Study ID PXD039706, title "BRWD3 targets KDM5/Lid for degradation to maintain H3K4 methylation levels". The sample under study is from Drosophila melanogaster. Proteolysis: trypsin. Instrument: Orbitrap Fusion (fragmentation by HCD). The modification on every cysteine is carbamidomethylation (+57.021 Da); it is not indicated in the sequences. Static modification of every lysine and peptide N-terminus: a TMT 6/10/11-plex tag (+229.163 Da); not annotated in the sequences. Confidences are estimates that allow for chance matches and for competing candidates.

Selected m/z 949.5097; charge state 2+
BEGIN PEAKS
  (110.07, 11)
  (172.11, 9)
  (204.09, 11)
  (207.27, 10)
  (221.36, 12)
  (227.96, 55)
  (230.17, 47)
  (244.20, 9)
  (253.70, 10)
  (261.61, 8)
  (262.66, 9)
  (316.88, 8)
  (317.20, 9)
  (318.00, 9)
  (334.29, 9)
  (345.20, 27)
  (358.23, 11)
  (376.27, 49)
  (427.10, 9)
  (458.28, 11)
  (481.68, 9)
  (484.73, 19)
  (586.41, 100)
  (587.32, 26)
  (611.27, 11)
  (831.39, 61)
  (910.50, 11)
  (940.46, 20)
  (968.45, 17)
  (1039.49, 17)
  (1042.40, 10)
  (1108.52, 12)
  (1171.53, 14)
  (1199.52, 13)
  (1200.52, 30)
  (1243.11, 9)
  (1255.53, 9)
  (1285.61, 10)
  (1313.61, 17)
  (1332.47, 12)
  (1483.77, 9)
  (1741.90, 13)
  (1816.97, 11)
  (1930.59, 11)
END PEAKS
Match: DLEEDHACIPLK 0.99
Elemental formula: C77[13C]8H138N18[15N]2O26S | Monoisotopic mass: 1897.0021 Da | Share of listed intensity explained: 55% | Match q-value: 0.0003 | Species: Drosophila melanogaster
Assigned peaks: {"imm(H)": 110.07, "cleaved tag": 230.17, "a(1)": 317.20, "b(1)": 345.20, "y(1)": 376.27, "b(2)": 458.28, "b(6) 2+": 484.73, "y(3)": 586.41, "b(3)": 587.32, "b(5)": 831.39, "a(6)": 940.46, "b(6)": 968.45, "b(7)": 1039.49, "a(8)": 1171.53, "b(8)": 1199.52}